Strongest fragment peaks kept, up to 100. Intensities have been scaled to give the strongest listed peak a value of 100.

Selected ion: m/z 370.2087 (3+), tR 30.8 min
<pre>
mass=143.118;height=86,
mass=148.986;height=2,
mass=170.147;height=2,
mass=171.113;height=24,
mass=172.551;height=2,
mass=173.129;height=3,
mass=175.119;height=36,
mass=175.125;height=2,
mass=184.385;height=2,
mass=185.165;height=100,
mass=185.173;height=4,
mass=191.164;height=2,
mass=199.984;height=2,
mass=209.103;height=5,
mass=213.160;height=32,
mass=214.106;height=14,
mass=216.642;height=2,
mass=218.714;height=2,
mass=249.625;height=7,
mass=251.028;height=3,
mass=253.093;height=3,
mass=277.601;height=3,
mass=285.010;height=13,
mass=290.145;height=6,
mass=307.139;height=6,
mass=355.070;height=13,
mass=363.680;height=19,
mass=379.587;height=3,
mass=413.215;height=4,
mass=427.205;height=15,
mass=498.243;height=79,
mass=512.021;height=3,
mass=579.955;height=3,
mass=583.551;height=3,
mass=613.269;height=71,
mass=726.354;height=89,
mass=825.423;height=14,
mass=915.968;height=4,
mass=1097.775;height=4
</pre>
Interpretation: AVIVLDAHDR (high)
Formula: C48H81N15O15
Monoisotopic mass: 1107.6037 Da
Error: +0.6 ppm
Backbone bonds with an ion: 8 of 9
From protein: Thiol peroxidase (tpx, A0A2K8UCP4)
Order not shown by the fragments: A1-V2
Assignments:
y1	175.12
y2	290.15
y3	427.21
y3++	214.11
y4	498.24
y4++	249.63
y5	613.27
y5++	307.14
y6	726.35
y6++	363.68
y7	825.42
y7++	413.22
b2	171.11
a2	143.12
internal-VI-CO	185.17
internal-AH	209.10
internal-VI	213.16
internal-HD	253.09

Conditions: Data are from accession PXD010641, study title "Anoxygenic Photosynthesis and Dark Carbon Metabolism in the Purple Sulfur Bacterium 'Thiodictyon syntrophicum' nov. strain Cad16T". Species sampled: Candidatus Thiodictyon syntrophicum str. Cad16. Protease: trypsin. How were the spectra acquired? On Q Exactive, using HCD.